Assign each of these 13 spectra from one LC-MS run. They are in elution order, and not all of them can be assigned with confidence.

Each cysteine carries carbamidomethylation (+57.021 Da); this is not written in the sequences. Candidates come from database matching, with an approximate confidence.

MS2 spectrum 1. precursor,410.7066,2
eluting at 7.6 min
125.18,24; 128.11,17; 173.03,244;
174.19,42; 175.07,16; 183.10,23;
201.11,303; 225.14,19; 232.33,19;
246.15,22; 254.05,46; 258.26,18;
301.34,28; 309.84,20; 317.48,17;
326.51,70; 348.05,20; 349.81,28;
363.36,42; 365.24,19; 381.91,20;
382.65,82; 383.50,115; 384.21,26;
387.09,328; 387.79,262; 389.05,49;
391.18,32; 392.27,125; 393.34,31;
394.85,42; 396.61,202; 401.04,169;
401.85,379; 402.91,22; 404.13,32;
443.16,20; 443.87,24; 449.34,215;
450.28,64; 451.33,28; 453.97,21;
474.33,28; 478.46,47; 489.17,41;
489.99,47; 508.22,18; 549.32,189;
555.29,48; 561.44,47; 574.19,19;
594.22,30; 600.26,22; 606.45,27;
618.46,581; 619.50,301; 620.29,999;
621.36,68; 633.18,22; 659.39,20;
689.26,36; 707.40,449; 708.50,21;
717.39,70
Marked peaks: 363.36 -> y3 +SEK | 549.32 -> y5 +AD | 620.29 -> y6 +A | 707.40 -> y7 +S | 201.11 -> b2 +IS | 183.10 -> b2-H2O | 401.85 -> parent-H2O²⁺ | 621.36 -> y6 M+1 | 708.50 -> y7 M+1
Top candidate: ISAADSEK (fairly confident)
Backbone bonds with an ion: 4 of 7

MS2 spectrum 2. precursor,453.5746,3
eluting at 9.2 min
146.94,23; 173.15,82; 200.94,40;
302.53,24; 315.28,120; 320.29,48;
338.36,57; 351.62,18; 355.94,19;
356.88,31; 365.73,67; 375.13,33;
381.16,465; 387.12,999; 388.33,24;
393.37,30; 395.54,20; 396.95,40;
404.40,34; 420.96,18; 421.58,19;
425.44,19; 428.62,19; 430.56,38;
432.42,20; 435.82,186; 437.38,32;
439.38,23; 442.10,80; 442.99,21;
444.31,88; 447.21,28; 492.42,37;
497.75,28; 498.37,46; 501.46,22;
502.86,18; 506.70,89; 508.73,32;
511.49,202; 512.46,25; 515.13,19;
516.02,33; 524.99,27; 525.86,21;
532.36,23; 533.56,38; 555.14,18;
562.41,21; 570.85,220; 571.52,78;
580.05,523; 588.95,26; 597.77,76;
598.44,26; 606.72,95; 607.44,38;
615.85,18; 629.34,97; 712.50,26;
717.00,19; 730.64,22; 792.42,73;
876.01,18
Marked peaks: none
Top candidate: unknown

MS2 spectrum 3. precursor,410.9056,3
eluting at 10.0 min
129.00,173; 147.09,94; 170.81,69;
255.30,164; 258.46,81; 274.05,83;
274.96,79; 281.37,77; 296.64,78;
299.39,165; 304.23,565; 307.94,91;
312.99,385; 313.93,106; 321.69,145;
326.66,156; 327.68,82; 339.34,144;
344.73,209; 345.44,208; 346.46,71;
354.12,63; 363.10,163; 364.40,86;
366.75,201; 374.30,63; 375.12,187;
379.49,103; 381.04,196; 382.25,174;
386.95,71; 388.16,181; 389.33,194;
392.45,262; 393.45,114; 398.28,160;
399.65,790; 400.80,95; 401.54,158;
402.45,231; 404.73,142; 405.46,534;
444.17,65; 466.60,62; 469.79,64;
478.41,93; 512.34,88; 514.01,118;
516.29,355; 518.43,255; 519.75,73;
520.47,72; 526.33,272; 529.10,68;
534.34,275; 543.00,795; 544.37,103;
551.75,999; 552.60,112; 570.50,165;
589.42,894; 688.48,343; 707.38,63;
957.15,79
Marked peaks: 147.09 -> y1 +K | 389.33 -> y3 +LE | 518.43 -> y4 +E | 589.42 -> y5 +A | 688.48 -> y6 +V | 516.29 -> y9²⁺ +TNK | 551.75 -> y10²⁺ +A | 321.69 -> b6²⁺ | 478.41 -> b9²⁺ +AEL | 543.00 -> b10²⁺ +E | 398.28 -> b4-NH3 | 312.99 -> b6-H2O²⁺ | 344.73 -> y6²⁺ or y9³⁺
Top candidate: KATNKVAELEK (fairly confident)
Backbone bonds with an ion: 8 of 10

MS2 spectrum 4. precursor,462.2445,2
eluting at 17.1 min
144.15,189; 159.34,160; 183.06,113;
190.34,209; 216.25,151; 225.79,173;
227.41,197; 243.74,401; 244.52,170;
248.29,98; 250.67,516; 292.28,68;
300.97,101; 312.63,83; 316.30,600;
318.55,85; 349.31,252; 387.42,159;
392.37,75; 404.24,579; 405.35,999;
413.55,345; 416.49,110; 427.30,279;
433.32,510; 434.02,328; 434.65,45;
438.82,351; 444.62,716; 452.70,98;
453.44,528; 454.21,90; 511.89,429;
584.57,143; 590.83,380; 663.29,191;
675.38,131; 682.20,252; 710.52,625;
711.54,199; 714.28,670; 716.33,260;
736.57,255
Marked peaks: none
Top candidate: none found

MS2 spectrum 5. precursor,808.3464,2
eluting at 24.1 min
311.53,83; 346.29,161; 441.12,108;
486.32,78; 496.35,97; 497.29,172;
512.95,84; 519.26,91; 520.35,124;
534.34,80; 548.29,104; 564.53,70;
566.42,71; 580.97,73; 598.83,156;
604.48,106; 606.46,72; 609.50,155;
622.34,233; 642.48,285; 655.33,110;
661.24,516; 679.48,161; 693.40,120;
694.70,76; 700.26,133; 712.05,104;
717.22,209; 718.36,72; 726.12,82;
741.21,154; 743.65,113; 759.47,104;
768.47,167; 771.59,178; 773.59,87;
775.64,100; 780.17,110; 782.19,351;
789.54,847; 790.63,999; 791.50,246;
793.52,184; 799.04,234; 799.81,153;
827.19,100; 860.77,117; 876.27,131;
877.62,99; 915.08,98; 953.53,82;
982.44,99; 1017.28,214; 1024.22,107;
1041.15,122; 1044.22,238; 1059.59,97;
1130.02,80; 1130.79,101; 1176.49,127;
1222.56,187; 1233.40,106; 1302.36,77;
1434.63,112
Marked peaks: none
Top candidate: not identified

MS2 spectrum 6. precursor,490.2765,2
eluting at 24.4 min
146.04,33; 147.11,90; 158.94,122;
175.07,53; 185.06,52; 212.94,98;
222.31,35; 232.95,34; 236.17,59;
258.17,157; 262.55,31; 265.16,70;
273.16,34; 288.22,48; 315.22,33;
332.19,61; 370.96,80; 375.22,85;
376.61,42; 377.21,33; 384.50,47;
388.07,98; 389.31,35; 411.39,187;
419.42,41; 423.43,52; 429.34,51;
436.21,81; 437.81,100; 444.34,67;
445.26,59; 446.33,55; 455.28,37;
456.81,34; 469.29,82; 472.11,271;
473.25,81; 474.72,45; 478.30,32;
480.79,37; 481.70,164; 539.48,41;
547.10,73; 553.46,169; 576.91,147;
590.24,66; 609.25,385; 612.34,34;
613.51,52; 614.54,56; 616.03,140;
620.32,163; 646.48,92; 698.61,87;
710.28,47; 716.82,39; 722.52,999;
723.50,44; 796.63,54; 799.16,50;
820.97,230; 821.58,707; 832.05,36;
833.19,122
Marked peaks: 147.11 -> y1 +K | 609.25 -> y5 | 722.52 -> y6 +L | 821.58 -> y7 +V | 411.39 -> y7²⁺ | 158.94 -> b2 +SA | 258.17 -> b3 +V | 833.19 -> b8 | 723.50 -> y6 M+1
Top candidate: SAVLDYAIK (leaning)

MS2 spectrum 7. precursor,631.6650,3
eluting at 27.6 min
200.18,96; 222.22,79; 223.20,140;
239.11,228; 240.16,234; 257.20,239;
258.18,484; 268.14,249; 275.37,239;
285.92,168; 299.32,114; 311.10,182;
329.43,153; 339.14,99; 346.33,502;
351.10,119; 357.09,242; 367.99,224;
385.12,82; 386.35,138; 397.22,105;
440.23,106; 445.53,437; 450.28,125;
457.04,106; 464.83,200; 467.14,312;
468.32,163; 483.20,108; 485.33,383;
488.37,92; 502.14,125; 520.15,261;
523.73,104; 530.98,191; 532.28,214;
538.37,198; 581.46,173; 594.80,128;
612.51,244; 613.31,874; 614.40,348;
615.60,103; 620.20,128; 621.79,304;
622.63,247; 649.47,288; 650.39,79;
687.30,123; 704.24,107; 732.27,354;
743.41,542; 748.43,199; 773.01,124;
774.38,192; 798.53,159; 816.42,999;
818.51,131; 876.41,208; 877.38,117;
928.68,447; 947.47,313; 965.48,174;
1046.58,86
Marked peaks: 732.27 -> y7 | 928.68 -> y9 +PV | 464.83 -> y9²⁺ | 538.37 -> y10²⁺ +M(ox) | 594.80 -> y11²⁺ +L | 773.01 -> y14²⁺ +DKL | 816.42 -> y15²⁺ +S | 818.51 -> b7 | 965.48 -> b8 +M(ox) | 483.20 -> b8²⁺ | 581.46 -> b10²⁺ +PV | 687.30 -> b6-H2O
Top candidate: NFSDKLLM(ox)PVNSPVSTK (fairly confident)
Backbone bonds with an ion: 6 of 16

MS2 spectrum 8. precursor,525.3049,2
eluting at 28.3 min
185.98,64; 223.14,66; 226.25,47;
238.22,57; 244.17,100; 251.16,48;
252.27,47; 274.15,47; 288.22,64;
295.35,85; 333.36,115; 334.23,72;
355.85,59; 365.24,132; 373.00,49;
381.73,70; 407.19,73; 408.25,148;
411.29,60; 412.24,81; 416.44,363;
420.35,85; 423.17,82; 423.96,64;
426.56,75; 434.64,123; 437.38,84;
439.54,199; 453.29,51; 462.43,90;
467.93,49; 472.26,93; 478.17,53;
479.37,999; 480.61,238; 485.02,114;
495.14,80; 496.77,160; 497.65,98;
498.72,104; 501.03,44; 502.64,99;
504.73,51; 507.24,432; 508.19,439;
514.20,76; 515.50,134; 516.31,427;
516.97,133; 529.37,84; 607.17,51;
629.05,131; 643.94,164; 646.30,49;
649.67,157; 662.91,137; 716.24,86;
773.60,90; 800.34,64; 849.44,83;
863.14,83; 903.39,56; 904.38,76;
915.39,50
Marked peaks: 408.25 -> y3 +FNK | 381.73 -> y6²⁺ +LIQ | 849.44 -> y7 +S | 288.22 -> b3 +LSS | 514.20 -> b5 +LI | 903.39 -> b8 +QFN | 244.17 -> y2-NH3 | 416.44 -> y7-H2O²⁺ | 516.31 -> parent-H2O²⁺
Top candidate: LSSLIQFNK (leaning)

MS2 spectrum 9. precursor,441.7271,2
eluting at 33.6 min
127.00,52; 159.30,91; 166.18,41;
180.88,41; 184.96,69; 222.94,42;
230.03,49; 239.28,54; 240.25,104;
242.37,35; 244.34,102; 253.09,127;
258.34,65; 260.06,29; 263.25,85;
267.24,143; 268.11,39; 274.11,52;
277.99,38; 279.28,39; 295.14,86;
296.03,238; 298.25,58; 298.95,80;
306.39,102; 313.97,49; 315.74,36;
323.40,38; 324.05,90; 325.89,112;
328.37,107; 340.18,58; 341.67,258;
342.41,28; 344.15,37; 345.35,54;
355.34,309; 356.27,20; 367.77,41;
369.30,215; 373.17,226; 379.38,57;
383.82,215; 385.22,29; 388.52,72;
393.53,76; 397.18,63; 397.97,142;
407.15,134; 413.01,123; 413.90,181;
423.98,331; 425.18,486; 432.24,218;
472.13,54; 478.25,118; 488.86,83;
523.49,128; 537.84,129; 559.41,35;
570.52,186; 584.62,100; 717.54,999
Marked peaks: none
Top candidate: unidentified

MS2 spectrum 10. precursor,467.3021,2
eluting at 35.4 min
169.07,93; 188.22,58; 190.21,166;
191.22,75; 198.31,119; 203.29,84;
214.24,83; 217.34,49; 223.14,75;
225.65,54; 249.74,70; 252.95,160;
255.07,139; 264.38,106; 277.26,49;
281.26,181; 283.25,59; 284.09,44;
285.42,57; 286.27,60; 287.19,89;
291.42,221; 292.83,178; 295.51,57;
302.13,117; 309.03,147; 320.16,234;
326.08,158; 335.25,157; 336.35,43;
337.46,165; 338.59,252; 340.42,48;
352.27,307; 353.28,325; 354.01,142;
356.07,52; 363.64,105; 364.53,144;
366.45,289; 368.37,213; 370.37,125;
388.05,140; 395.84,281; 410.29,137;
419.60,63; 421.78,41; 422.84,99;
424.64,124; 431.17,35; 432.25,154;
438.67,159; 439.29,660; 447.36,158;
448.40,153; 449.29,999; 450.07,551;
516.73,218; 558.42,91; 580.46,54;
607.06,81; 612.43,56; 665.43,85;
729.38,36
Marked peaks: none
Top candidate: not identified

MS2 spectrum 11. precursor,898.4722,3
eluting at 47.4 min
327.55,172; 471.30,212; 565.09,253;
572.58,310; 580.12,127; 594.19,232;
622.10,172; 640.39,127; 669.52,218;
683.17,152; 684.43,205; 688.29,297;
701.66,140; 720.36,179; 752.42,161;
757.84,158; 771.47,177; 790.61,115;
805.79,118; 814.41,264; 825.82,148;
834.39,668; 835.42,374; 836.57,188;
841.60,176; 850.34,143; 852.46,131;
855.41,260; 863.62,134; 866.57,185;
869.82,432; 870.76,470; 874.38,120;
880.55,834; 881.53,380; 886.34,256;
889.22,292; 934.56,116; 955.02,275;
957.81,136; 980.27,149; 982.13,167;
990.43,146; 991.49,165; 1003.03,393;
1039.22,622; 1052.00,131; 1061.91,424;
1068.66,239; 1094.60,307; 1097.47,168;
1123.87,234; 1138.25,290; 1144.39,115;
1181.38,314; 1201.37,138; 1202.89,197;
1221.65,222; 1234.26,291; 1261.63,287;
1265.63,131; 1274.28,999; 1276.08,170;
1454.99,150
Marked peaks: 688.29 -> y6 | 869.82 -> y15²⁺ | 934.56 -> y16²⁺ +E | 991.49 -> y18²⁺ +GG | 1068.66 -> b11 | 814.41 -> b16²⁺ | 1274.28 -> b24²⁺ | 471.30 -> y4-NH3 | 771.47 -> y7-H2O | 1138.25 -> y21-H2O²⁺ | 720.36 -> b14-H2O²⁺ | 1094.60 -> b21-H2O²⁺ | 684.43 -> a7
Top candidate: LSLSPDVGGELPEYIGYNTTVDLIK (leaning)

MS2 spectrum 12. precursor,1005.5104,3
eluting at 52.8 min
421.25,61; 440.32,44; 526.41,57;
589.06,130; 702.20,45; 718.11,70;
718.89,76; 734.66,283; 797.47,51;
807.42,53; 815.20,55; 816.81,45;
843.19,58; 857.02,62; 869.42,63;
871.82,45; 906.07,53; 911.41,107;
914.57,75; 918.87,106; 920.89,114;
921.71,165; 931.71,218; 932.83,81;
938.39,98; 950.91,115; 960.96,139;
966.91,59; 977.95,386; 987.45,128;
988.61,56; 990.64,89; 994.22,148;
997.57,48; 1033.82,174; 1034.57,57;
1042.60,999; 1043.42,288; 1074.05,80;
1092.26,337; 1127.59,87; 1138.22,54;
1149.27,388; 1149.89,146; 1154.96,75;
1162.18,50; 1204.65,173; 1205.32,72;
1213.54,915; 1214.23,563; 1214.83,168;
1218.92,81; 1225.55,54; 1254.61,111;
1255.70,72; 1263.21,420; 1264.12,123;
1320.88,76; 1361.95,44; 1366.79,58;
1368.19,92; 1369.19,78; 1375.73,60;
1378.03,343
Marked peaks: none
Top candidate: none found

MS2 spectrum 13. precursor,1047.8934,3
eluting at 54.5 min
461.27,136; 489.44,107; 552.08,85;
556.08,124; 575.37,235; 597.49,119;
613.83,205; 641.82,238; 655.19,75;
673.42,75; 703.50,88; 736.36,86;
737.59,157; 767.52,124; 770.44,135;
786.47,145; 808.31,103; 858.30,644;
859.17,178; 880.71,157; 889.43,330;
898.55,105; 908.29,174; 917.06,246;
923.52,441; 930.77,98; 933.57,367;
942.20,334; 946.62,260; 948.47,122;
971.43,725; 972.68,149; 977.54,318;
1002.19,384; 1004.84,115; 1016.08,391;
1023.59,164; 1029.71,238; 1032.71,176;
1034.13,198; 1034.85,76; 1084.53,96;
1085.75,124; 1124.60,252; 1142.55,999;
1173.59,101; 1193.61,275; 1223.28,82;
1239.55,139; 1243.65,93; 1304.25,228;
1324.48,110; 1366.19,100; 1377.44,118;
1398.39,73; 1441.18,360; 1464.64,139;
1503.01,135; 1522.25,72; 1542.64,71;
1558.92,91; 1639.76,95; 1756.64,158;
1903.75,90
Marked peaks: 858.30 -> y7 | 971.43 -> y8 +I | 1084.53 -> y9 +L | 942.20 -> y17²⁺ | 1522.25 -> y27²⁺ | 597.49 -> b6 | 889.43 -> b8 +EY | 1002.19 -> b9 +I | 908.29 -> b16²⁺ | 1029.71 -> b19²⁺ +SVG | 1142.55 -> b21²⁺ +LI | 1377.44 -> b25²⁺ | 1124.60 -> y10-NH3 | 655.19 -> y12-H2O²⁺ | 859.17 -> y7 M+1
Top candidate: VIPGTEEYIPCDTLLLSVGLIPENEITR (fairly confident)
Backbone bonds with an ion: 10 of 27

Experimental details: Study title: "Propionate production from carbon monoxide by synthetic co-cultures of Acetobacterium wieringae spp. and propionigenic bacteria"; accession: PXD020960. Organisms in this study: Acetobacterium wieringae and Anaerotignum neopropionicum DSM 3847. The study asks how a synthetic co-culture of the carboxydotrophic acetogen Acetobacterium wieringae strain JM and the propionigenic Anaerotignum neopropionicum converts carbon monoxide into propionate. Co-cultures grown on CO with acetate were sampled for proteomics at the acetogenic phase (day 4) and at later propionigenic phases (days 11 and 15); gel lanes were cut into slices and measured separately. The protease used was trypsin. The instrument in this experiment was LTQ Orbitrap; ions were fragmented by CID. Fragment m/z values are accurate only to about 0.5.